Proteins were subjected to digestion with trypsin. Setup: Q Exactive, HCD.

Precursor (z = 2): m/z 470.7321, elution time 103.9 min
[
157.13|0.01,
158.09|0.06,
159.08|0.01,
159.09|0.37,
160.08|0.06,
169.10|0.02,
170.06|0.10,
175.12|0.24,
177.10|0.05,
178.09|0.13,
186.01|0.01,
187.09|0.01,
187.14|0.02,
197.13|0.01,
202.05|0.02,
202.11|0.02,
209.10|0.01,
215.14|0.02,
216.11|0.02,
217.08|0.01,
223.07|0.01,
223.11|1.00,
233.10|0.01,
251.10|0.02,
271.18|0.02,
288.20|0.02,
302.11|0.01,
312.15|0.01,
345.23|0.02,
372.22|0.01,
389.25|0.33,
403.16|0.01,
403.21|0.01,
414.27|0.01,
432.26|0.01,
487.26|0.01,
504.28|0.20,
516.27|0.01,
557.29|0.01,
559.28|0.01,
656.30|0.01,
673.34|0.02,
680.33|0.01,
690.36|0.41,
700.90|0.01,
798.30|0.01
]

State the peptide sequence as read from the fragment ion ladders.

Converting the precursor at m/z 470.7321 (2+) to neutral mass gives 939.450 Da.

y ladder, read from the C-terminal end, beginning with water plus a proton (19.018):
y1 175.12: +156.10 = R
y2 288.20: +113.08 = L/I
y3 389.25: +101.05 = T
y4 504.28: +115.03 = D
y5 690.36: +186.08 = W
What is left from the last y ion to MH+: 250.10 = a gap that may be S + Y (this step gives no order)

Result: [250.10 Da]WDTLR, incomplete where a mass is shown. Each L may be isoleucine.

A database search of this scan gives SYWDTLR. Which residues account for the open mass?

- SY: calculated 250.095, observed 250.10
The whole peptide comes to 939.445 Da, against 939.450 measured.

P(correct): 0.99
Labelled peaks: {"175.12": "y1", "288.20": "y2", "389.25": "y3", "504.28": "y4", "690.36": "y5", "251.10": "b2", "158.09": "y1-17", "271.18": "y2-17", "372.22": "y3-17", "673.34": "y5-17", "223.11": "a2", "187.14": "int(TL-28)", "197.13": "int(TL-18)", "215.14": "int(TL)", "217.08": "int(DT)", "302.11": "int(WD)", "403.16": "int(WDT)", "159.09": "W immonium"}